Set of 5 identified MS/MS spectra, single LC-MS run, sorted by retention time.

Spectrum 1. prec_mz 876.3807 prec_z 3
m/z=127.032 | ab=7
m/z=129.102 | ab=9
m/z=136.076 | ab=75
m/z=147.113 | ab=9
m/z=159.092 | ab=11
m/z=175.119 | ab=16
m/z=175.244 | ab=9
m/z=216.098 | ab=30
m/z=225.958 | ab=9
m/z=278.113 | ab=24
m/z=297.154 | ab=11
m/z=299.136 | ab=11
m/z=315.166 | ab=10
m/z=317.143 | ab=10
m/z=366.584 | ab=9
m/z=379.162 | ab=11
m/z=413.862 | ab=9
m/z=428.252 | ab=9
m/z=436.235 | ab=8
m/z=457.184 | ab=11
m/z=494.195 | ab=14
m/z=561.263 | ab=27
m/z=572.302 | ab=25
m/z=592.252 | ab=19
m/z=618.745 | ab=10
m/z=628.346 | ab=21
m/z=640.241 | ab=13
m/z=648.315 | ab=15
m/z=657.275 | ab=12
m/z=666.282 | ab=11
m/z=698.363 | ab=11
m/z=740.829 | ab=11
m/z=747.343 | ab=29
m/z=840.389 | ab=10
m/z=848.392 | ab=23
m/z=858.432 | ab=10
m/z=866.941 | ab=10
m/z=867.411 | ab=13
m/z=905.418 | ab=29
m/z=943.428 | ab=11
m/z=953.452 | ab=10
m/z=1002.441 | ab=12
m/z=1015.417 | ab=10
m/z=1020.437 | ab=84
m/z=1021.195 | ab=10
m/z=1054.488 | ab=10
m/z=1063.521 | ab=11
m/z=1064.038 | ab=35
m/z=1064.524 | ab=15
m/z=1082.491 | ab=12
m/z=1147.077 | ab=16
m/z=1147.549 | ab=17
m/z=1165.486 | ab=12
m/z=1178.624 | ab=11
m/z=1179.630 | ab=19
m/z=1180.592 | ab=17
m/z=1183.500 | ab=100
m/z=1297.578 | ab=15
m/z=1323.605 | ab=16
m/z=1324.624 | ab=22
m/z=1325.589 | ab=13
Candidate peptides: {"YNTDYC(+57.02)VVTNTLYN(+0.98)GTWGAEER": "90%"}
Mods: carbamidomethylation on C6 and deamidation on N14 | Intensity explained: 50%
Labelled peaks:
m/z=127.032 | ab=7 | id=unassigned
m/z=129.102 | ab=9 | id=unassigned
m/z=136.076 | ab=75 | id=imm. Y
m/z=147.113 | ab=9 | id=unassigned
m/z=159.092 | ab=11 | id=imm. W
m/z=175.119 | ab=16 | id=y1
m/z=175.244 | ab=9 | id=unassigned
m/z=216.098 | ab=30 | id=int. NT
m/z=225.958 | ab=9 | id=unassigned
m/z=278.113 | ab=24 | id=b2
m/z=297.154 | ab=11 | id=int. VTN-H2O
m/z=299.136 | ab=11 | id=int. TNT-H2O
m/z=315.166 | ab=10 | id=int. VTN
m/z=317.143 | ab=10 | id=int. TNT
m/z=366.584 | ab=9 | id=unassigned
m/z=379.162 | ab=11 | id=b3
m/z=413.862 | ab=9 | id=unassigned
m/z=428.252 | ab=9 | id=unassigned
m/z=436.235 | ab=8 | id=unassigned
m/z=457.184 | ab=11 | id=unassigned
m/z=494.195 | ab=14 | id=unassigned
m/z=561.263 | ab=27 | id=y5
m/z=572.302 | ab=25 | id=unassigned
m/z=592.252 | ab=19 | id=y10^2+
m/z=618.745 | ab=10 | id=unassigned
m/z=628.346 | ab=21 | id=unassigned
m/z=640.241 | ab=13 | id=unassigned
m/z=648.315 | ab=15 | id=unassigned
m/z=657.275 | ab=12 | id=unassigned
m/z=666.282 | ab=11 | id=unassigned
m/z=698.363 | ab=11 | id=unassigned
m/z=740.829 | ab=11 | id=unassigned
m/z=747.343 | ab=29 | id=y6
m/z=840.389 | ab=10 | id=unassigned
m/z=848.392 | ab=23 | id=y7
m/z=858.432 | ab=10 | id=unassigned
m/z=866.941 | ab=10 | id=unassigned
m/z=867.411 | ab=13 | id=unassigned
m/z=905.418 | ab=29 | id=y8
m/z=943.428 | ab=11 | id=unassigned
m/z=953.452 | ab=10 | id=unassigned
m/z=1002.441 | ab=12 | id=unassigned
m/z=1015.417 | ab=10 | id=b8
m/z=1020.437 | ab=84 | id=y9
m/z=1021.195 | ab=10 | id=unassigned
m/z=1054.488 | ab=10 | id=unassigned
m/z=1063.521 | ab=11 | id=unassigned
m/z=1064.038 | ab=35 | id=unassigned
m/z=1064.524 | ab=15 | id=unassigned
m/z=1082.491 | ab=12 | id=unassigned
m/z=1147.077 | ab=16 | id=unassigned
m/z=1147.549 | ab=17 | id=unassigned
m/z=1165.486 | ab=12 | id=y10-H2O
m/z=1178.624 | ab=11 | id=unassigned
m/z=1179.630 | ab=19 | id=unassigned
m/z=1180.592 | ab=17 | id=unassigned
m/z=1183.500 | ab=100 | id=y10
m/z=1297.578 | ab=15 | id=unassigned
m/z=1323.605 | ab=16 | id=unassigned
m/z=1324.624 | ab=22 | id=unassigned
m/z=1325.589 | ab=13 | id=unassigned

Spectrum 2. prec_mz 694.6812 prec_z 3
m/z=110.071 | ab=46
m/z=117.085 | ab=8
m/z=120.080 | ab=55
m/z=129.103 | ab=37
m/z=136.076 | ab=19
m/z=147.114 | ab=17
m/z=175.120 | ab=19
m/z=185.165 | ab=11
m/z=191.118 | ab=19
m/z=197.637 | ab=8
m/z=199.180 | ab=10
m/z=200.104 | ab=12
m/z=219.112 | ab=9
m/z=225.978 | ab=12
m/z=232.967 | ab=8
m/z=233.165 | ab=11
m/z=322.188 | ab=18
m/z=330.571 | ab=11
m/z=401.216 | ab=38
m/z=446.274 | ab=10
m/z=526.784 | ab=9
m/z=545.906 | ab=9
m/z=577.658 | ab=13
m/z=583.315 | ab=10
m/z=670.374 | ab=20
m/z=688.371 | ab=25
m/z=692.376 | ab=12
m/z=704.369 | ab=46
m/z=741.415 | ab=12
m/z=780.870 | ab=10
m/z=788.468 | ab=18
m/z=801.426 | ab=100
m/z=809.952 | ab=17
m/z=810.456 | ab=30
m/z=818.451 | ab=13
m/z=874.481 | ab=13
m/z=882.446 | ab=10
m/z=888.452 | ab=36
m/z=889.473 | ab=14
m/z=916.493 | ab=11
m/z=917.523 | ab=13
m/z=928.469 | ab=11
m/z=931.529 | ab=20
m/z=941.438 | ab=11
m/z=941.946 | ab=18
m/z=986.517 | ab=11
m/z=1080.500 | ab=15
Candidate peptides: {"FKNDLTVDM(+15.99)ISPPLGDFR via the M+1 peak": "85%", "FKN(+0.98)DLTVDM(+15.99)ISPPLGDFR": "5%"}
A deamidated peptide is hard to tell from a heavier isotope of the unmodified one.
Mods: oxidation on M9 | Intensity explained: 39% | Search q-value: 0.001
Labelled peaks under the best match:
m/z=110.071 | ab=46 | id=unassigned
m/z=117.085 | ab=8 | id=unassigned
m/z=120.080 | ab=55 | id=imm. F
m/z=129.103 | ab=37 | id=unassigned
m/z=136.076 | ab=19 | id=unassigned
m/z=147.114 | ab=17 | id=unassigned
m/z=175.120 | ab=19 | id=y1
m/z=185.165 | ab=11 | id=unassigned
m/z=191.118 | ab=19 | id=unassigned
m/z=197.637 | ab=8 | id=unassigned
m/z=199.180 | ab=10 | id=unassigned
m/z=200.104 | ab=12 | id=unassigned
m/z=219.112 | ab=9 | id=y3^2+
m/z=225.978 | ab=12 | id=unassigned
m/z=232.967 | ab=8 | id=unassigned
m/z=233.165 | ab=11 | id=unassigned
m/z=322.188 | ab=18 | id=y2
m/z=330.571 | ab=11 | id=unassigned
m/z=401.216 | ab=38 | id=y7^2+
m/z=446.274 | ab=10 | id=unassigned
m/z=526.784 | ab=9 | id=unassigned
m/z=545.906 | ab=9 | id=unassigned
m/z=577.658 | ab=13 | id=unassigned
m/z=583.315 | ab=10 | id=unassigned
m/z=670.374 | ab=20 | id=unassigned
m/z=688.371 | ab=25 | id=unassigned
m/z=692.376 | ab=12 | id=unassigned
m/z=704.369 | ab=46 | id=y6
m/z=741.415 | ab=12 | id=unassigned
m/z=780.870 | ab=10 | id=unassigned
m/z=788.468 | ab=18 | id=unassigned
m/z=801.426 | ab=100 | id=y7
m/z=809.952 | ab=17 | id=unassigned
m/z=810.456 | ab=30 | id=unassigned
m/z=818.451 | ab=13 | id=b7
m/z=874.481 | ab=13 | id=unassigned
m/z=882.446 | ab=10 | id=unassigned
m/z=888.452 | ab=36 | id=y8
m/z=889.473 | ab=14 | id=unassigned
m/z=916.493 | ab=11 | id=unassigned
m/z=917.523 | ab=13 | id=unassigned
m/z=928.469 | ab=11 | id=unassigned
m/z=931.529 | ab=20 | id=unassigned
m/z=941.438 | ab=11 | id=unassigned
m/z=941.946 | ab=18 | id=unassigned
m/z=986.517 | ab=11 | id=unassigned
m/z=1080.500 | ab=15 | id=b9

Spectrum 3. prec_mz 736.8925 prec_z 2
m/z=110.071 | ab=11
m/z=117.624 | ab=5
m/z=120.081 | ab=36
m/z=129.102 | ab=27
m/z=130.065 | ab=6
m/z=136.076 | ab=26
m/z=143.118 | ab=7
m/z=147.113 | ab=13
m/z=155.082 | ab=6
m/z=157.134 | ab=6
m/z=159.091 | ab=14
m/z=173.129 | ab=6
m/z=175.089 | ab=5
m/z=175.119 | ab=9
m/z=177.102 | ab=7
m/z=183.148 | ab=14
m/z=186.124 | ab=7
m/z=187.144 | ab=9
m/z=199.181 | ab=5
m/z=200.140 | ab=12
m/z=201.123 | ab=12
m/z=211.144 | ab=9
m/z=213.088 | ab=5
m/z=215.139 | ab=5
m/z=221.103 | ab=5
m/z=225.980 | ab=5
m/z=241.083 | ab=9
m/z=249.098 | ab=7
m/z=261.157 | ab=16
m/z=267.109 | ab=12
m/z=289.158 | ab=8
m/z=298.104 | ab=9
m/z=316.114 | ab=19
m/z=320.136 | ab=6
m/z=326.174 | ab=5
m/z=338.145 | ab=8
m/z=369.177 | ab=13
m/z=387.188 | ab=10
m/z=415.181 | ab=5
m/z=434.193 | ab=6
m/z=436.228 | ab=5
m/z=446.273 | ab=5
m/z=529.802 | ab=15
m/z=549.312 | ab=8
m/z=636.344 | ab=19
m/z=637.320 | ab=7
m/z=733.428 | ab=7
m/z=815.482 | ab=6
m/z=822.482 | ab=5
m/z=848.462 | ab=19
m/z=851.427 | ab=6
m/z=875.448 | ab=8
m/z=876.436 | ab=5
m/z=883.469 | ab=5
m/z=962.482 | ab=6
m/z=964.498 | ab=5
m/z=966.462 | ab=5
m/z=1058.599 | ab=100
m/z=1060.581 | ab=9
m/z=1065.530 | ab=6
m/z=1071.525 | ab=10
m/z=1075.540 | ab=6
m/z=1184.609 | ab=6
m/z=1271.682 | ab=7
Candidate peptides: {"EEGVPIDAIIFGGR": "99%"}
Mods: none | Intensity explained: 39% | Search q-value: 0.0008
Labelled peaks:
m/z=110.071 | ab=11 | id=unassigned
m/z=117.624 | ab=5 | id=unassigned
m/z=120.081 | ab=36 | id=imm. F
m/z=129.102 | ab=27 | id=unassigned
m/z=130.065 | ab=6 | id=unassigned
m/z=136.076 | ab=26 | id=unassigned
m/z=143.118 | ab=7 | id=unassigned
m/z=147.113 | ab=13 | id=unassigned
m/z=155.082 | ab=6 | id=unassigned
m/z=157.134 | ab=6 | id=unassigned
m/z=159.091 | ab=14 | id=unassigned
m/z=173.129 | ab=6 | id=unassigned
m/z=175.089 | ab=5 | id=unassigned
m/z=175.119 | ab=9 | id=y1
m/z=177.102 | ab=7 | id=unassigned
m/z=183.148 | ab=14 | id=unassigned
m/z=186.124 | ab=7 | id=unassigned
m/z=187.144 | ab=9 | id=unassigned
m/z=199.181 | ab=5 | id=unassigned
m/z=200.140 | ab=12 | id=unassigned
m/z=201.123 | ab=12 | id=unassigned
m/z=211.144 | ab=9 | id=unassigned
m/z=213.088 | ab=5 | id=unassigned
m/z=215.139 | ab=5 | id=unassigned
m/z=221.103 | ab=5 | id=unassigned
m/z=225.980 | ab=5 | id=unassigned
m/z=241.083 | ab=9 | id=b2-H2O
m/z=249.098 | ab=7 | id=unassigned
m/z=261.157 | ab=16 | id=unassigned
m/z=267.109 | ab=12 | id=unassigned
m/z=289.158 | ab=8 | id=y3
m/z=298.104 | ab=9 | id=b3-H2O
m/z=316.114 | ab=19 | id=b3
m/z=320.136 | ab=6 | id=unassigned
m/z=326.174 | ab=5 | id=unassigned
m/z=338.145 | ab=8 | id=unassigned
m/z=369.177 | ab=13 | id=unassigned
m/z=387.188 | ab=10 | id=a4
m/z=415.181 | ab=5 | id=b4
m/z=434.193 | ab=6 | id=unassigned
m/z=436.228 | ab=5 | id=y4
m/z=446.273 | ab=5 | id=unassigned
m/z=529.802 | ab=15 | id=y10^2+
m/z=549.312 | ab=8 | id=y5
m/z=636.344 | ab=19 | id=unassigned
m/z=637.320 | ab=7 | id=unassigned
m/z=733.428 | ab=7 | id=y7
m/z=815.482 | ab=6 | id=unassigned
m/z=822.482 | ab=5 | id=unassigned
m/z=848.462 | ab=19 | id=y8
m/z=851.427 | ab=6 | id=unassigned
m/z=875.448 | ab=8 | id=unassigned
m/z=876.436 | ab=5 | id=unassigned
m/z=883.469 | ab=5 | id=unassigned
m/z=962.482 | ab=6 | id=unassigned
m/z=964.498 | ab=5 | id=unassigned
m/z=966.462 | ab=5 | id=unassigned
m/z=1058.599 | ab=100 | id=y10
m/z=1060.581 | ab=9 | id=unassigned
m/z=1065.530 | ab=6 | id=unassigned
m/z=1071.525 | ab=10 | id=unassigned
m/z=1075.540 | ab=6 | id=unassigned
m/z=1184.609 | ab=6 | id=b11
m/z=1271.682 | ab=7 | id=unassigned

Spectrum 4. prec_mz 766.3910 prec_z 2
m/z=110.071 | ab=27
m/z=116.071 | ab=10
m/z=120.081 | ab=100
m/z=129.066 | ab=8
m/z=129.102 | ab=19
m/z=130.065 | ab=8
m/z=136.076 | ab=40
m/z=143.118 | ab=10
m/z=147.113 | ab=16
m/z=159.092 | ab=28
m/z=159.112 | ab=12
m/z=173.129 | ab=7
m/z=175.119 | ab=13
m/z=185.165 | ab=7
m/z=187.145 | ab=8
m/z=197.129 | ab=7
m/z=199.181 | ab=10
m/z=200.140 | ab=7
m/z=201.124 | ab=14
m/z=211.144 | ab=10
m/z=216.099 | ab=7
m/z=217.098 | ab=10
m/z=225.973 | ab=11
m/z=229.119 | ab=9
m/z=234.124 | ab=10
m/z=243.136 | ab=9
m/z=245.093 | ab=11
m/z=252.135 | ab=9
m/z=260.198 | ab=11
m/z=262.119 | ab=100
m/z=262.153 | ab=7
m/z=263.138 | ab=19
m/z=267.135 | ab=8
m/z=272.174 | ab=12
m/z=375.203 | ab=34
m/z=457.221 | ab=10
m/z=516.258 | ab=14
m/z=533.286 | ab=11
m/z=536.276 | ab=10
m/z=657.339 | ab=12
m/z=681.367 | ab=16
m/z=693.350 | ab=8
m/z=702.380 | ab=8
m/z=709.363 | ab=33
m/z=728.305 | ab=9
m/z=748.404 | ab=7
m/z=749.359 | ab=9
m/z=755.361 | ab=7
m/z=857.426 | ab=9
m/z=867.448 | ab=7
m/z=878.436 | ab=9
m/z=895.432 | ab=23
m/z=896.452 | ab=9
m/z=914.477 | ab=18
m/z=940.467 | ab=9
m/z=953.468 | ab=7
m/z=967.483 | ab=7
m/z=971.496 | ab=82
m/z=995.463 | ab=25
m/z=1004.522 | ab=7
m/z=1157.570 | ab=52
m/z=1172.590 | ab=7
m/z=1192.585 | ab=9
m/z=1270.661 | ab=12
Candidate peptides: {"FNLWGGSLSLGHPF": "99%"}
Mods: none | Intensity explained: 52% | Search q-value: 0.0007
Labelled peaks:
m/z=110.071 | ab=27 | id=imm. H
m/z=116.071 | ab=10 | id=unassigned
m/z=120.081 | ab=100 | id=imm. F
m/z=129.066 | ab=8 | id=unassigned
m/z=129.102 | ab=19 | id=unassigned
m/z=130.065 | ab=8 | id=unassigned
m/z=136.076 | ab=40 | id=unassigned
m/z=143.118 | ab=10 | id=unassigned
m/z=147.113 | ab=16 | id=unassigned
m/z=159.092 | ab=28 | id=imm. W
m/z=159.112 | ab=12 | id=unassigned
m/z=173.129 | ab=7 | id=int. SL-CO
m/z=175.119 | ab=13 | id=unassigned
m/z=185.165 | ab=7 | id=unassigned
m/z=187.145 | ab=8 | id=unassigned
m/z=197.129 | ab=7 | id=unassigned
m/z=199.181 | ab=10 | id=unassigned
m/z=200.140 | ab=7 | id=unassigned
m/z=201.124 | ab=14 | id=int. SL
m/z=211.144 | ab=10 | id=unassigned
m/z=216.099 | ab=7 | id=unassigned
m/z=217.098 | ab=10 | id=unassigned
m/z=225.973 | ab=11 | id=unassigned
m/z=229.119 | ab=9 | id=unassigned
m/z=234.124 | ab=10 | id=a2
m/z=243.136 | ab=9 | id=unassigned
m/z=245.093 | ab=11 | id=b2-NH3
m/z=252.135 | ab=9 | id=unassigned
m/z=260.198 | ab=11 | id=unassigned
m/z=262.119 | ab=100 | id=b2
m/z=262.153 | ab=7 | id=unassigned
m/z=263.138 | ab=19 | id=y2
m/z=267.135 | ab=8 | id=unassigned
m/z=272.174 | ab=12 | id=unassigned
m/z=375.203 | ab=34 | id=b3
m/z=457.221 | ab=10 | id=y4
m/z=516.258 | ab=14 | id=unassigned
m/z=533.286 | ab=11 | id=unassigned
m/z=536.276 | ab=10 | id=unassigned
m/z=657.339 | ab=12 | id=y6
m/z=681.367 | ab=16 | id=unassigned
m/z=693.350 | ab=8 | id=unassigned
m/z=702.380 | ab=8 | id=unassigned
m/z=709.363 | ab=33 | id=unassigned
m/z=728.305 | ab=9 | id=unassigned
m/z=748.404 | ab=7 | id=unassigned
m/z=749.359 | ab=9 | id=unassigned
m/z=755.361 | ab=7 | id=unassigned
m/z=857.426 | ab=9 | id=b8-H2O
m/z=867.448 | ab=7 | id=unassigned
m/z=878.436 | ab=9 | id=unassigned
m/z=895.432 | ab=23 | id=unassigned
m/z=896.452 | ab=9 | id=y9-H2O
m/z=914.477 | ab=18 | id=y9
m/z=940.467 | ab=9 | id=unassigned
m/z=953.468 | ab=7 | id=unassigned
m/z=967.483 | ab=7 | id=unassigned
m/z=971.496 | ab=82 | id=y10
m/z=995.463 | ab=25 | id=unassigned
m/z=1004.522 | ab=7 | id=unassigned
m/z=1157.570 | ab=52 | id=y11
m/z=1172.590 | ab=7 | id=unassigned
m/z=1192.585 | ab=9 | id=unassigned
m/z=1270.661 | ab=12 | id=y12

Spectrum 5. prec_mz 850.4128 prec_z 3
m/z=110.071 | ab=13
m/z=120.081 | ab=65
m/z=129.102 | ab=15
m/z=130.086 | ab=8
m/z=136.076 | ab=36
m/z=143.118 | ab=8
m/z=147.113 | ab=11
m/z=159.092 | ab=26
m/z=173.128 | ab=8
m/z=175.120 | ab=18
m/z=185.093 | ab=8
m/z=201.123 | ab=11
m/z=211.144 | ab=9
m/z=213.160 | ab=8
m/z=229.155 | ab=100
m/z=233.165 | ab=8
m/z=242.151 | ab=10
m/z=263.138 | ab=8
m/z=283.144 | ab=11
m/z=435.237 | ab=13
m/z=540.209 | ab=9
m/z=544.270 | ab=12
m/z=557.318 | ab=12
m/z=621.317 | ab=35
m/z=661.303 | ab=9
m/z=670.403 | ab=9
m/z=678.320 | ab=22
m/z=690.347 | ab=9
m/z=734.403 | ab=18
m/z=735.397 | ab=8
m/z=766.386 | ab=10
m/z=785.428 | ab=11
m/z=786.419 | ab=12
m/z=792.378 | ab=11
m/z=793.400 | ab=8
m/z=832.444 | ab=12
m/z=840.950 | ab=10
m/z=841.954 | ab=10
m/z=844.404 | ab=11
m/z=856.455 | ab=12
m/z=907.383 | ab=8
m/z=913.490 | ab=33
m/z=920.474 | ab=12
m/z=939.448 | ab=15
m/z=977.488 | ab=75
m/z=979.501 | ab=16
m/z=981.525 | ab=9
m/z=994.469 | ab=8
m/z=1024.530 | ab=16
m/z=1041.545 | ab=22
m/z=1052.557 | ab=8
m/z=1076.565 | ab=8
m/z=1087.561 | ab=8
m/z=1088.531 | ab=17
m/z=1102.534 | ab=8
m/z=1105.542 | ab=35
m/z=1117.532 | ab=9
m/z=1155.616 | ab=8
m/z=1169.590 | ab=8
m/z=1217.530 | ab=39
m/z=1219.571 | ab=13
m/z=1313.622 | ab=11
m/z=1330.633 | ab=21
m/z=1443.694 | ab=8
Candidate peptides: {"YFGPNVNFYDLLQGADIWLM(+15.99)R via the M+1 peak": "98%"}
Mods: oxidation on M20 | Intensity explained: 58% | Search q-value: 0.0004
Labelled peaks:
m/z=110.071 | ab=13 | id=unassigned
m/z=120.081 | ab=65 | id=imm. F
m/z=129.102 | ab=15 | id=unassigned
m/z=130.086 | ab=8 | id=unassigned
m/z=136.076 | ab=36 | id=imm. Y
m/z=143.118 | ab=8 | id=unassigned
m/z=147.113 | ab=11 | id=unassigned
m/z=159.092 | ab=26 | id=imm. W
m/z=173.128 | ab=8 | id=unassigned
m/z=175.120 | ab=18 | id=y1
m/z=185.093 | ab=8 | id=unassigned
m/z=201.123 | ab=11 | id=unassigned
m/z=211.144 | ab=9 | id=unassigned
m/z=213.160 | ab=8 | id=unassigned
m/z=229.155 | ab=100 | id=unassigned
m/z=233.165 | ab=8 | id=unassigned
m/z=242.151 | ab=10 | id=int. LQ
m/z=263.138 | ab=8 | id=unassigned
m/z=283.144 | ab=11 | id=a2
m/z=435.237 | ab=13 | id=y3
m/z=540.209 | ab=9 | id=int. NFYD
m/z=544.270 | ab=12 | id=y9-H2O^2+
m/z=557.318 | ab=12 | id=y4-CH4SO
m/z=621.317 | ab=35 | id=y4
m/z=661.303 | ab=9 | id=b6-NH3
m/z=670.403 | ab=9 | id=y5-CH4SO
m/z=678.320 | ab=22 | id=b6
m/z=690.347 | ab=9 | id=unassigned
m/z=734.403 | ab=18 | id=y5
m/z=735.397 | ab=8 | id=unassigned
m/z=766.386 | ab=10 | id=unassigned
m/z=785.428 | ab=11 | id=y6-CH4SO
m/z=786.419 | ab=12 | id=unassigned
m/z=792.378 | ab=11 | id=b7
m/z=793.400 | ab=8 | id=unassigned
m/z=832.444 | ab=12 | id=unassigned
m/z=840.950 | ab=10 | id=unassigned
m/z=841.954 | ab=10 | id=unassigned
m/z=844.404 | ab=11 | id=precursor-NH3^3+
m/z=856.455 | ab=12 | id=unassigned
m/z=907.383 | ab=8 | id=unassigned
m/z=913.490 | ab=33 | id=y8-CH4SO
m/z=920.474 | ab=12 | id=y7
m/z=939.448 | ab=15 | id=b8
m/z=977.488 | ab=75 | id=y8
m/z=979.501 | ab=16 | id=unassigned
m/z=981.525 | ab=9 | id=unassigned
m/z=994.469 | ab=8 | id=unassigned
m/z=1024.530 | ab=16 | id=unassigned
m/z=1041.545 | ab=22 | id=y9-CH4SO
m/z=1052.557 | ab=8 | id=unassigned
m/z=1076.565 | ab=8 | id=unassigned
m/z=1087.561 | ab=8 | id=unassigned
m/z=1088.531 | ab=17 | id=y9-NH3
m/z=1102.534 | ab=8 | id=unassigned
m/z=1105.542 | ab=35 | id=y9
m/z=1117.532 | ab=9 | id=unassigned
m/z=1155.616 | ab=8 | id=unassigned
m/z=1169.590 | ab=8 | id=unassigned
m/z=1217.530 | ab=39 | id=b10
m/z=1219.571 | ab=13 | id=unassigned
m/z=1313.622 | ab=11 | id=unassigned
m/z=1330.633 | ab=21 | id=b11
m/z=1443.694 | ab=8 | id=b12

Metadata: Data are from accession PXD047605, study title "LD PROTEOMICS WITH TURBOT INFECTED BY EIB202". Sampled organism(s): Scophthalmus maximus. Sample conditions: material: liver lipid droplets; time: 48 hours post-injection; treatment: PBS injection (control). The peptides come from proteins digested with trypsin. Spectra were acquired by HCD fragmentation; the instrument was Q Exactive HF.